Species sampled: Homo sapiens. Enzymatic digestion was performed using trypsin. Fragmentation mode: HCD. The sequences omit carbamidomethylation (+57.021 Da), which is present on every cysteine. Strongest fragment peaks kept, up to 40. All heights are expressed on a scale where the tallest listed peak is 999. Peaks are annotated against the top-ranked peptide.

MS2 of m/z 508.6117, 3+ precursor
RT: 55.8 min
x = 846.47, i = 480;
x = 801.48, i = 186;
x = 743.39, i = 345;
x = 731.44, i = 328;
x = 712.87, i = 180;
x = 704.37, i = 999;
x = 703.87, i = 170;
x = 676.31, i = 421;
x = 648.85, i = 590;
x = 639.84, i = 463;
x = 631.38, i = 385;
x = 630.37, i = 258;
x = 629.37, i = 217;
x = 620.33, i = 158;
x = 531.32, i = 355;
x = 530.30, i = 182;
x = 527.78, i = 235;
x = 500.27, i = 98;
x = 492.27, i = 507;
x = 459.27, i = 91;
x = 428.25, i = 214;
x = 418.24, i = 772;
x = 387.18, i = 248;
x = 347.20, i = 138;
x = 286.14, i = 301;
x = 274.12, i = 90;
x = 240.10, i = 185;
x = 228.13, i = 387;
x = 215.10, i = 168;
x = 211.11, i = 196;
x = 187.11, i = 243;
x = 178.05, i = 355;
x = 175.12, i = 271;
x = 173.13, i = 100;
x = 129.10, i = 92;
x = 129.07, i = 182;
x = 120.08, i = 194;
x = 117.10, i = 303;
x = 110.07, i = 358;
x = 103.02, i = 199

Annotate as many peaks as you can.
{"immonium H": 110.07, "y1": 175.12, "b2-17": 211.11, "b2": 228.13, "y3": 347.20, "y4": 418.24, "y9^2+": 492.27, "y10^2+": 527.78, "y5": 531.32, "y12-18^2+": 639.84, "y12^2+": 648.85, "y13-18^2+": 703.87, "y13-17^2+": 704.37, "y13^2+": 712.87, "y7": 731.44, "y8": 846.47}

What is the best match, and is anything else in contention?
* VQELAHDSLIAATR (secure, 99%)

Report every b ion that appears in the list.
b2.

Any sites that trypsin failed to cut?
None were missed.